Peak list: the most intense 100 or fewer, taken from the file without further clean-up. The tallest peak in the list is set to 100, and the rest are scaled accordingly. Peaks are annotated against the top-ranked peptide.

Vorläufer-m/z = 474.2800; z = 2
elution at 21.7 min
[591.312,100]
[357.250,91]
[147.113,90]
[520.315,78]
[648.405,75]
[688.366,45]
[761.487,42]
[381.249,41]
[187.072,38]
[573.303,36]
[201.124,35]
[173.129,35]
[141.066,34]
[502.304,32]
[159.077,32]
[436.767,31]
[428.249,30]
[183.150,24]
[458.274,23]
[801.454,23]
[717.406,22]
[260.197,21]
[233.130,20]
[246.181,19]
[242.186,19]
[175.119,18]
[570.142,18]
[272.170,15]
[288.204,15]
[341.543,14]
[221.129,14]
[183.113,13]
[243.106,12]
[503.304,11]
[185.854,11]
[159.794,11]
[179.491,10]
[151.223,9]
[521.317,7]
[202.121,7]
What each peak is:
b5+: 591.312
y3+: 357.250
y1+: 147.113
y4+: 520.315
y5+: 648.405
b6+: 688.366
y6+: 761.487
y6++: 381.249
b2+: 187.072
b5-H2O+: 573.303
y4-H2O+: 502.304
a2+: 159.077
y7-H2O++: 436.767
b4+: 428.249
b7+: 801.454
y2+: 260.197
y2-H2O+: 242.186
y4-H2O+ isotope: 503.304
y4+ isotope: 521.317
Peptide call: GEIKYPIK (prob. 0.99)
Modified residues: none
Explained intensity: 69%
Bond coverage: 6 of 7
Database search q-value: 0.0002
Precursor neutral mass: 946.545 Da

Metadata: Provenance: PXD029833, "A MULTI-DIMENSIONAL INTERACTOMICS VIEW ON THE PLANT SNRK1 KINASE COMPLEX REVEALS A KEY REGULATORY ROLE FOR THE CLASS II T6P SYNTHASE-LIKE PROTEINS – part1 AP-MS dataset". The sample was prepared from Arabidopsis thaliana. The proteins underwent trypsin digestion.